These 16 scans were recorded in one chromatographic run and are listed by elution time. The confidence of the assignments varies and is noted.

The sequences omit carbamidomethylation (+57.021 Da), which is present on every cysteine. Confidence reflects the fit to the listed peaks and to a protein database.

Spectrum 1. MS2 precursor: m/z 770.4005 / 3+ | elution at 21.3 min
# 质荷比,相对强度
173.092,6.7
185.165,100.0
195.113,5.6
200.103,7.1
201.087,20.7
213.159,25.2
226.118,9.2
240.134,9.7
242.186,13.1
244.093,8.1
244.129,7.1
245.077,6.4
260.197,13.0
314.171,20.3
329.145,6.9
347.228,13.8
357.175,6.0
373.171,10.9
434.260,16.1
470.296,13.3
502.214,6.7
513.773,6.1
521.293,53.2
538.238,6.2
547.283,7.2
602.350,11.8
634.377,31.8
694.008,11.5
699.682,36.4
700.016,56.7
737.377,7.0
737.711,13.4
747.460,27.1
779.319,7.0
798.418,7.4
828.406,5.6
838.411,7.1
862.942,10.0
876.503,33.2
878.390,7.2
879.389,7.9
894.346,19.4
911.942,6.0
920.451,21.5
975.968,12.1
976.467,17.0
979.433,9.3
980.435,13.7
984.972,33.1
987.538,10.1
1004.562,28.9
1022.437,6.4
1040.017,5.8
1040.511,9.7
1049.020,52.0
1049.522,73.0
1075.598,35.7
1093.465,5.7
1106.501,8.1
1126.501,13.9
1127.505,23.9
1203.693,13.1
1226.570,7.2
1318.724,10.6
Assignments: -
Best hit: no reliable match

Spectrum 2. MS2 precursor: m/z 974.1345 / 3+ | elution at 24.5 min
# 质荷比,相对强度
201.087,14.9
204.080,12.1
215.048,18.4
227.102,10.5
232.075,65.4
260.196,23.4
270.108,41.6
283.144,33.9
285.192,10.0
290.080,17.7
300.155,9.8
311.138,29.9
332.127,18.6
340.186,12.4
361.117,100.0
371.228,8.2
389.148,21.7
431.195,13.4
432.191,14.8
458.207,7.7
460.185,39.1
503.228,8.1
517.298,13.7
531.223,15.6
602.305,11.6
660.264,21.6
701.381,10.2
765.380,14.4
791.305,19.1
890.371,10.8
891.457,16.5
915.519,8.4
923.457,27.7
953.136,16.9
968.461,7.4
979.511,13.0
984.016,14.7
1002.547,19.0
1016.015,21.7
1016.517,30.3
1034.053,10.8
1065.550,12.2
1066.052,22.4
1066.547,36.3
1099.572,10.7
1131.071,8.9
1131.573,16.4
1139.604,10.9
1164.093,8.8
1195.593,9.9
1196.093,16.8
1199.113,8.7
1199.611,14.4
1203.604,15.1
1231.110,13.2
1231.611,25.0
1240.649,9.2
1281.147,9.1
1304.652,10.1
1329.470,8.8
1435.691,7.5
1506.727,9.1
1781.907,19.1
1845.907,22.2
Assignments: 260.196 [y2 +LK], 517.298 [y5 +GAE], 765.380 [y7 +TM(ox)], 979.511 [y9 +TI], 1066.547 [y10 +S], 1203.604 [y11 +H], 602.305 [y11++], 1304.652 [y12 +T], 1435.691 [y13 +M], 1506.727 [y14 +A], 1845.907 [y17 +PEI], 923.457 [y17++], 1016.015 [y19++ +GK], 1065.550 [y20++ +V], 1131.071 [y21++ +M], 1195.593 [y22++ +E], 1231.110 [y23++ +A], 232.075 [b2 +AC], 361.117 [b3 +E], 460.185 [b4 +V], 531.223 [b5 +A], 660.264 [b6 +E], 791.305 [b7 +M], 890.371 [b8 +V], 371.228 [y3-H2O], 701.381 [y7-CH4SO], 915.519 [y9-CH4SO], 1002.547 [y10-CH4SO], 1139.604 [y11-CH4SO], 1240.649 [y12-CH4SO], 1781.907 [y17-CH4SO], 891.457 [y17-CH4SO++], 984.016 [y19-CH4SO++], 1199.113 [y23-CH4SO++], 204.080 [a2], 432.191 [a4], 503.228 [a5], 968.461 [precursor-NH3+++], 201.087 [internal AE], 227.102 [internal PE], 285.192 [internal VGK], 290.080 [internal CE], 300.155 [internal EVA], 332.127 [internal AEM], 340.186 [internal PEI], 389.148 [internal CEV], 431.195 [internal VAEM], 1016.517 [y19++ M+1], 1066.052 [y20++ M+1], 1131.573 [y21++ M+1], 1196.093 [y22++ M+1], 1199.611 [y23-CH4SO++ M+1], 1231.611 [y23++ M+1]
Best hit: ACEVAEMVGKPEIAMTHSTITM(ox)GAELK
Estimated confidence: high
PTMs: oxidation on M22 | Theoretical neutral mass: 2919.3850 Da | Explained intensity: 83% | Cleavages seen: 17 of 26 | Organism: Methanothermobacter thermautotrophicus

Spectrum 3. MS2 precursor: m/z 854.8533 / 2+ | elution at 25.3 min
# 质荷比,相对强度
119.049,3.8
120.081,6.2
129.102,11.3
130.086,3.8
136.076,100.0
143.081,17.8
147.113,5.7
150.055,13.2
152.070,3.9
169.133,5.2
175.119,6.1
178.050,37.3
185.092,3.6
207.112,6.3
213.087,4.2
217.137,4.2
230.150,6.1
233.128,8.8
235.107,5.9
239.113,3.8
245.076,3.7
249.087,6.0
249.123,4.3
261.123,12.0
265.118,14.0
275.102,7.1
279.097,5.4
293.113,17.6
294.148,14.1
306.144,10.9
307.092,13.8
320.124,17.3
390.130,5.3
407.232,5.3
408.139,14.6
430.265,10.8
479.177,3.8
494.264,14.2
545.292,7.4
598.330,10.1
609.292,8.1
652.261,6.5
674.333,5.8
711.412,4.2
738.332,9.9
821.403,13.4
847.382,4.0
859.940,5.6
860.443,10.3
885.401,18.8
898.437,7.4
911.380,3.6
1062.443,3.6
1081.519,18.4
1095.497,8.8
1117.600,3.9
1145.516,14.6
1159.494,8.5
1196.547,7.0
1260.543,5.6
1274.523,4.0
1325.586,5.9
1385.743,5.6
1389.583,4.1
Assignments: -
Best hit: no peptide assigned

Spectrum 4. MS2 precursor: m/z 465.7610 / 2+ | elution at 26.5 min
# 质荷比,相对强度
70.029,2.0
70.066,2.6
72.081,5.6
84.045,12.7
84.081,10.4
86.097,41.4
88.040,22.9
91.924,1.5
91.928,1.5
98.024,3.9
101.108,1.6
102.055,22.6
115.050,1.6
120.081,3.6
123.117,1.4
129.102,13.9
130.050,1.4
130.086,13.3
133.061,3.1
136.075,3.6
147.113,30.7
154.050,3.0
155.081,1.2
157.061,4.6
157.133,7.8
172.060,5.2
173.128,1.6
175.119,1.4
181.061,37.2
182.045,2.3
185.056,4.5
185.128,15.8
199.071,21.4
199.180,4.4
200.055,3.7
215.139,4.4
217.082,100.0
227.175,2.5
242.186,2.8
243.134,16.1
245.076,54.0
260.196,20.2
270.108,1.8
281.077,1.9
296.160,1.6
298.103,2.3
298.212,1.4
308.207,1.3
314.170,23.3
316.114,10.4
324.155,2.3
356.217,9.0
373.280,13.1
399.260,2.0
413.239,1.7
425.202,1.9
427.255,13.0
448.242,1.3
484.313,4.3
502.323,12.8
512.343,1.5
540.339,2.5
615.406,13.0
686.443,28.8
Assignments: 147.113 [y1 +K], 260.196 [y2 +L], 373.280 [y3 +L], 502.323 [y4 +E], 615.406 [y5 +L], 308.207 [y5++], 316.114 [b3 +EEG], 129.102 [y1-H2O], 130.086 [y1-NH3], 242.186 [y2-H2O], 484.313 [y4-H2O], 298.103 [b3-H2O], 102.055 [a1], 356.217 [internal LEL], 413.239 [internal GLEL], 84.045 [imm E-H2O], 84.081 [imm K-NH3], 86.097 [imm L/I], 101.108 [imm K]
Best hit: EEGLELLK
Estimated confidence: low
Not ruled out: EEGIELIK, low

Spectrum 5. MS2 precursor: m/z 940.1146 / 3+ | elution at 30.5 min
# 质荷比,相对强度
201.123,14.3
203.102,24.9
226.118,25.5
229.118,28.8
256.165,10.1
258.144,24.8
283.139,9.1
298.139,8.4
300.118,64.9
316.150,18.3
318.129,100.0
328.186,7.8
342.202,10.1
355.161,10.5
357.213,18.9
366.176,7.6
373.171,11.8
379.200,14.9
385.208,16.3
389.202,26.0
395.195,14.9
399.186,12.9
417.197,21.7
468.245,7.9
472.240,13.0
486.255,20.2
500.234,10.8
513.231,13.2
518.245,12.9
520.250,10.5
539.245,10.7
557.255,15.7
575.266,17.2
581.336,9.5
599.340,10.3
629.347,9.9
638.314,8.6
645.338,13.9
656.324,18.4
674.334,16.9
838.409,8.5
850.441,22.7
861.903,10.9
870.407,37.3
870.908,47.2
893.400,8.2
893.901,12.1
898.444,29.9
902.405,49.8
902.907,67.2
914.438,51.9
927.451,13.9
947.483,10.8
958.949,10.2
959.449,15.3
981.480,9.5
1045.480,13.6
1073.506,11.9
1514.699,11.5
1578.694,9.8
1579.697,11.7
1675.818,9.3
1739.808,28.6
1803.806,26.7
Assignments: 395.195 [y3 +TM(ox)K], 645.338 [y5 +HI], 914.438 [y8 +PGD], 1045.480 [y9 +M], 1578.694 [y14], 1803.806 [y16 +PQ], 902.405 [y16++], 958.949 [y17++ +L], 203.102 [b2 +TT], 318.129 [b3 +D], 417.197 [b4 +V], 518.245 [b5 +T], 575.266 [b6 +G], 674.334 [b7 +V], 581.336 [y5-CH4SO], 850.441 [y8-CH4SO], 981.480 [y9-CH4SO], 1514.699 [y14-CH4SO], 1739.808 [y16-CH4SO], 870.407 [y16-CH4SO++], 893.400 [y16-H2O++], 300.118 [b3-H2O], 399.186 [b4-H2O], 500.234 [b5-H2O], 557.255 [b6-H2O], 656.324 [b7-H2O], 389.202 [a4], 201.123 [internal VT], 226.118 [internal PQ], 229.118 [internal VE], 256.165 [internal GVV], 258.144 [internal VTG], 283.139 [internal PQG], 298.139 [internal TDV-H2O], 316.150 [internal TDV], 328.186 [internal VVE], 342.202 [internal VEL], 357.213 [internal VTGV], 366.176 [internal DHI], 373.171 [internal DVTG], 385.208 [internal GVVE], 468.245 [internal ELPQ], 513.231 [internal PQGTE], 520.250 [internal PGDHI], 870.908 [y16-CH4SO++ M+1], 893.901 [y16-H2O++ M+1], 902.907 [y16++ M+1], 959.449 [y17++ M+1], 1579.697 [y14 M+1]
Best hit: TTDVTGVVELPQGTEM(ox)VMPGDHITM(ox)K
Estimated confidence: fairly high
Not ruled out: TTDVTGVVELPQGTEM(ox)VM(ox)PGDHITMK, very low
PTMs: oxidation on M16 and oxidation on M25 | Theoretical neutral mass: 2817.3235 Da | Explained intensity: 85% | Cleavages seen: 13 of 25 | Organism: Acetivibrio thermocellus

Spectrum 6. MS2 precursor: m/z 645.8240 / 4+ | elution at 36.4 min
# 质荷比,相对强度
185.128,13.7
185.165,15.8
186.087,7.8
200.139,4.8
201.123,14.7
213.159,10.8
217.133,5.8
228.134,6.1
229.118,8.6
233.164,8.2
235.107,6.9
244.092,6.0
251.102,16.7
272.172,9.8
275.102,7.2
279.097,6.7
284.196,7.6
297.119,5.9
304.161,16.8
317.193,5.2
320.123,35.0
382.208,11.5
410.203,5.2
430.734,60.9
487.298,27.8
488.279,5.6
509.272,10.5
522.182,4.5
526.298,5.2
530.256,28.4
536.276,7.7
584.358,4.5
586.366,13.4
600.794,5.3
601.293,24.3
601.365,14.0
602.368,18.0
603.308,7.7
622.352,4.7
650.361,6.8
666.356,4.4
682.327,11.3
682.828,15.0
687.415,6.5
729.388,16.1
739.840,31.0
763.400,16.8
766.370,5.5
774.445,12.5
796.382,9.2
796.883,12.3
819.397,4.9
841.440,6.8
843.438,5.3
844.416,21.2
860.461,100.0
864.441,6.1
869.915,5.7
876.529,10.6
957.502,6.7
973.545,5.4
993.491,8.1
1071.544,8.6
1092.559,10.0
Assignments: -
Best hit: no confident match

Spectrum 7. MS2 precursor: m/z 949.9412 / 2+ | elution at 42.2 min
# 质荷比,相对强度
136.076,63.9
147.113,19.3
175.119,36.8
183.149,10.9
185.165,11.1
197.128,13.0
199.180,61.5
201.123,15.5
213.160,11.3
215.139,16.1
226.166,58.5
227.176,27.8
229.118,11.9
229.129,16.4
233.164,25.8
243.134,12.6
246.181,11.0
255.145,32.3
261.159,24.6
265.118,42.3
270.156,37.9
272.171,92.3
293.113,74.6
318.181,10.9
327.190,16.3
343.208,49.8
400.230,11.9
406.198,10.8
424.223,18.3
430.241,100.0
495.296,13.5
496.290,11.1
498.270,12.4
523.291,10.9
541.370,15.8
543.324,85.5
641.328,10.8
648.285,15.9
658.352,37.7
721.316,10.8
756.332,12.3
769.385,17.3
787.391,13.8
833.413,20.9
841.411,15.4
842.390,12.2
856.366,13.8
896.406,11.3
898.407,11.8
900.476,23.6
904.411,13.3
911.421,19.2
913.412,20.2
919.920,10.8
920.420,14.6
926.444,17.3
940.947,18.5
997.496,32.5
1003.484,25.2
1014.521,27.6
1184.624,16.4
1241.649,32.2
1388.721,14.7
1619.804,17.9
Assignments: -
Best hit: no reliable match

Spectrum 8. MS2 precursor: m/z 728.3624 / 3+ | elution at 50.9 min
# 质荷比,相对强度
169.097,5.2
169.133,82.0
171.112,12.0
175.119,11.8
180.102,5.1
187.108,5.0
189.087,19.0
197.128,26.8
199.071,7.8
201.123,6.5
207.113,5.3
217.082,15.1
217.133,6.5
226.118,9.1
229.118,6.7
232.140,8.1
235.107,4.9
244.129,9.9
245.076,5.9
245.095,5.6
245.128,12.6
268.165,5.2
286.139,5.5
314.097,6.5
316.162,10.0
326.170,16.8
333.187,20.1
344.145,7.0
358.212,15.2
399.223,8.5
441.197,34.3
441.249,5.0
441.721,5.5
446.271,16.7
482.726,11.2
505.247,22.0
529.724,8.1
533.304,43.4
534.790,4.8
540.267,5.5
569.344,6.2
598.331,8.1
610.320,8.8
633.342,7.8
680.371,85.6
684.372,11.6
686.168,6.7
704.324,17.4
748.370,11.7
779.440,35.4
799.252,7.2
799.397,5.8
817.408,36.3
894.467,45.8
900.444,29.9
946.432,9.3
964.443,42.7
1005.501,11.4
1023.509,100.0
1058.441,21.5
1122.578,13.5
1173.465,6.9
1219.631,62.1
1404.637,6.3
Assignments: -
Best hit: unassigned

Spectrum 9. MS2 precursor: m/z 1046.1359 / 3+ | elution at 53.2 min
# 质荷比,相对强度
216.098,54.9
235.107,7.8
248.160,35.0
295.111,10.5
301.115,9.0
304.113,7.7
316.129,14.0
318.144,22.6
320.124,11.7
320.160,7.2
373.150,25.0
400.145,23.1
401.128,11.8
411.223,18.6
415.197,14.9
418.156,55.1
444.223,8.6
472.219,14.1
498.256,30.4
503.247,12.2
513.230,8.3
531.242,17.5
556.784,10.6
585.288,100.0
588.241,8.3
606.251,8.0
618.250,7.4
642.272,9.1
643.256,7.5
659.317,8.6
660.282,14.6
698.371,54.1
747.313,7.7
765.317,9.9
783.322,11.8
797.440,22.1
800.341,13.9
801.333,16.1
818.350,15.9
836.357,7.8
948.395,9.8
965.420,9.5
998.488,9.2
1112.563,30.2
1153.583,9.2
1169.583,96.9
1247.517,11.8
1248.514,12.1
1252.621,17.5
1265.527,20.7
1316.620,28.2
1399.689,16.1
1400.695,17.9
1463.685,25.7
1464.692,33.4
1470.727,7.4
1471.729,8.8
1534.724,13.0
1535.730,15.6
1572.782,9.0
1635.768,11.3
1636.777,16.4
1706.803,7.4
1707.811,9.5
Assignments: -
Best hit: not identified

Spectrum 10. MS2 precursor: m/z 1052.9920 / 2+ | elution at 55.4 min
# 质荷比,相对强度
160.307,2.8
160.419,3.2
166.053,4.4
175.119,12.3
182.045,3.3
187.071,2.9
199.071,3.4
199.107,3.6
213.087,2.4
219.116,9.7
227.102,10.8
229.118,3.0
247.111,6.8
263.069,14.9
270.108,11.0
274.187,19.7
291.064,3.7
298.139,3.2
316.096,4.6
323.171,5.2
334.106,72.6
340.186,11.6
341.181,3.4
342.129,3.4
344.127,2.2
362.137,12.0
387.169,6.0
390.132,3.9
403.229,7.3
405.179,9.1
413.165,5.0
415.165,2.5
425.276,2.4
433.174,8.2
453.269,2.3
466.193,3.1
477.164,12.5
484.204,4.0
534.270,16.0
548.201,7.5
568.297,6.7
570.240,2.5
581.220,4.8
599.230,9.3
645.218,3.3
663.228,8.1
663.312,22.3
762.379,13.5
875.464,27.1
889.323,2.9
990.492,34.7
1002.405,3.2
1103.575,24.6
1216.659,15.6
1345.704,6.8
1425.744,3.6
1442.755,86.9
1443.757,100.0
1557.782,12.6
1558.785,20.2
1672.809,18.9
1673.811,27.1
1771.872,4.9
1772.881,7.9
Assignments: -
Best hit: unknown

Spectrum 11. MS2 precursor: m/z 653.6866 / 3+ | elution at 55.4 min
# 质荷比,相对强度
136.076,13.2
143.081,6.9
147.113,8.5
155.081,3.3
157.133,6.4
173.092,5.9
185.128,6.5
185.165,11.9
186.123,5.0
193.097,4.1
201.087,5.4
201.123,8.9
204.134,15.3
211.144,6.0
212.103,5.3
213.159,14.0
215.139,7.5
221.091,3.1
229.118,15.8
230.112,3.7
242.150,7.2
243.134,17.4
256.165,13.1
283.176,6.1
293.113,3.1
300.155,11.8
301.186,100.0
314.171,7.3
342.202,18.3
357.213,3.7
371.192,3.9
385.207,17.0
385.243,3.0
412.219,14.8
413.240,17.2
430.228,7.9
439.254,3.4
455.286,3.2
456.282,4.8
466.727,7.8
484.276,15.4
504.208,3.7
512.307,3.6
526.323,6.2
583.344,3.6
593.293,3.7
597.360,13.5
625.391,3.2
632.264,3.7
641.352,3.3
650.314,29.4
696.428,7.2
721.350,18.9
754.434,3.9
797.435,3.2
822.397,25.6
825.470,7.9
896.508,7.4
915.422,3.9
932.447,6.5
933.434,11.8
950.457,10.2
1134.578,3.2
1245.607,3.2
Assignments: -
Best hit: no peptide assigned

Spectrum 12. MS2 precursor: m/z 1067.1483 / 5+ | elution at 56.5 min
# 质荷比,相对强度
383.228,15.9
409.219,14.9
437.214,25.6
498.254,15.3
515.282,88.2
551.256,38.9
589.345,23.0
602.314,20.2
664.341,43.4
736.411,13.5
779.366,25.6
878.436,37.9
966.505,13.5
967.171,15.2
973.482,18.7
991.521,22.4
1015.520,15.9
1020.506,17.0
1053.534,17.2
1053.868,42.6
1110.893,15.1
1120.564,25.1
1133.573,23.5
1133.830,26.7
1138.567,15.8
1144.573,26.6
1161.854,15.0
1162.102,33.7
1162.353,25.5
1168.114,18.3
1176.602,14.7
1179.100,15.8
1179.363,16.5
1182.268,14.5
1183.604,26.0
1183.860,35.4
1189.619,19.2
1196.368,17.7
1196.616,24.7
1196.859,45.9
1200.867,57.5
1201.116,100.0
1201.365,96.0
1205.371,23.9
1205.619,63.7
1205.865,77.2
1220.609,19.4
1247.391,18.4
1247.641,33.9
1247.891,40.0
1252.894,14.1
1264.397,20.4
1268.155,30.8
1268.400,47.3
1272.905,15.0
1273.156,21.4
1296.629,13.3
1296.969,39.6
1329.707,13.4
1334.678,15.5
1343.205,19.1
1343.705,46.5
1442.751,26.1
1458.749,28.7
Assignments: -
Best hit: no reliable match

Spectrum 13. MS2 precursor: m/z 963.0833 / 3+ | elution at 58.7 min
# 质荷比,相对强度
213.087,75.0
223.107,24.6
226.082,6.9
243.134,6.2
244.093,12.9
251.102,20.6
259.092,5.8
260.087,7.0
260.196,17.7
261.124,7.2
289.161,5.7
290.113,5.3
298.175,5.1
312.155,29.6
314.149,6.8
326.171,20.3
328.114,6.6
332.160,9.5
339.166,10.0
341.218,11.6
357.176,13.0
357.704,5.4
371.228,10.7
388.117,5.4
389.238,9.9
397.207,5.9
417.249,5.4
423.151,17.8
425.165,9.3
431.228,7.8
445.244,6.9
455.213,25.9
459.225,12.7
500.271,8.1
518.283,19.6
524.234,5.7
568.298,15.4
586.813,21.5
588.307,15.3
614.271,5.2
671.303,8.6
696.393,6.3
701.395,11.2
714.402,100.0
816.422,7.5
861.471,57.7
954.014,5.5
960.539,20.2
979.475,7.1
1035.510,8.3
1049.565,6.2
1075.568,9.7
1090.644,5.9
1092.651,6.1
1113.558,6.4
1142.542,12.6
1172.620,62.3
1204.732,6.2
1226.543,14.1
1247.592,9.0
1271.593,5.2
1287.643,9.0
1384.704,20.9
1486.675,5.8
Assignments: -
Best hit: unassigned

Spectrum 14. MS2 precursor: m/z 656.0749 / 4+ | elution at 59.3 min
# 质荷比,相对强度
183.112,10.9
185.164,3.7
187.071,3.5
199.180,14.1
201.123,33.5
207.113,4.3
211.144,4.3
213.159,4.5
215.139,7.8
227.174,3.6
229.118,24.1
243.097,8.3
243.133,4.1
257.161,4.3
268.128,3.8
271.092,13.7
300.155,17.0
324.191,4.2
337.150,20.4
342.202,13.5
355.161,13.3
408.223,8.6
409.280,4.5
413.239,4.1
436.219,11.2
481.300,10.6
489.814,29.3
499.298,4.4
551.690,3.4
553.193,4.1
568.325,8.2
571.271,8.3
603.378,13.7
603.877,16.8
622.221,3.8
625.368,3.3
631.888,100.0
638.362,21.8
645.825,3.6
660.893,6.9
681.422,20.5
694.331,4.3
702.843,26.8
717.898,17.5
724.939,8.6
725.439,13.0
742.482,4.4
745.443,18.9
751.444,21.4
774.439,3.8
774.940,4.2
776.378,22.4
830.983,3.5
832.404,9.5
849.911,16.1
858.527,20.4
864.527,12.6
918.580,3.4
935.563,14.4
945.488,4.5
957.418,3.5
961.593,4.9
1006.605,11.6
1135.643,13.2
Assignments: -
Best hit: not identified

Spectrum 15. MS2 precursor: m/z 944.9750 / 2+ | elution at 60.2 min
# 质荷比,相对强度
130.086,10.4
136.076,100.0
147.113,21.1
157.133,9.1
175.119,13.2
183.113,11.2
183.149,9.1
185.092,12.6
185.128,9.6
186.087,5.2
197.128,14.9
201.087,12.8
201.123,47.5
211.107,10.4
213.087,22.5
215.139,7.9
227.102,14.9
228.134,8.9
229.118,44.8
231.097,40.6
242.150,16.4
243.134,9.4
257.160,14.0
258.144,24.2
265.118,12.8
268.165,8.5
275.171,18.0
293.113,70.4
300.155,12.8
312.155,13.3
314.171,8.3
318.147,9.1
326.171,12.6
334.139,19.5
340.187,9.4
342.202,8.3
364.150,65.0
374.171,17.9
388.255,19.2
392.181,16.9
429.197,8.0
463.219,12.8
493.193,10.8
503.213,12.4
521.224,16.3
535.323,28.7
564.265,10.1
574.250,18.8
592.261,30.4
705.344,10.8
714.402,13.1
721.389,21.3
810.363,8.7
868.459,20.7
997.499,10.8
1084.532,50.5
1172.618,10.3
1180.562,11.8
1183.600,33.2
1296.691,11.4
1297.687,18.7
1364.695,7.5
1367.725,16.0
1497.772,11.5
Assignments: -
Best hit: no confident match

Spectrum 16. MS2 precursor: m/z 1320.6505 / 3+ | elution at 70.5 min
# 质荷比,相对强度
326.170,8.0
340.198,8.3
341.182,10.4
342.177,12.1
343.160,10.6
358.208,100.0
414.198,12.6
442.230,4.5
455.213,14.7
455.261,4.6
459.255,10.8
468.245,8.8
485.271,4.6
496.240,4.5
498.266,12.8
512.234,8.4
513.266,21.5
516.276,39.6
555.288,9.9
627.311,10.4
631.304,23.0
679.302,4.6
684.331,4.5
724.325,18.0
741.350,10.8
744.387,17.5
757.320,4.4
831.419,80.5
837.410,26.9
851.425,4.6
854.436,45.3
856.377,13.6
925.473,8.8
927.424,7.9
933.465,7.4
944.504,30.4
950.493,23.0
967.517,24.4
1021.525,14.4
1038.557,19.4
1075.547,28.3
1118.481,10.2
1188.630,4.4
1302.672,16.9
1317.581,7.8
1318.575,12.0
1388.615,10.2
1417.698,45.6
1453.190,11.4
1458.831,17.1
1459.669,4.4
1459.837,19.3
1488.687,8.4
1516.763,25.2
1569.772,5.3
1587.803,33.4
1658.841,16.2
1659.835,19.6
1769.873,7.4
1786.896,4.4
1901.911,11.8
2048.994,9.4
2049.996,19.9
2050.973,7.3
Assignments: -
Best hit: no confident match

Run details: The sample: organism: SEM1b microbial consortium (Ruminiclostridium thermocellum, Coprothermobacter proteolyticus, Methanothermobacter thermautotrophicus and others); material: cells from culture; medium: spruce cellulose medium; time: 13 h. Digestion protease: trypsin. Fragmentation was carried out by HCD, with Q Exactive as the instrument.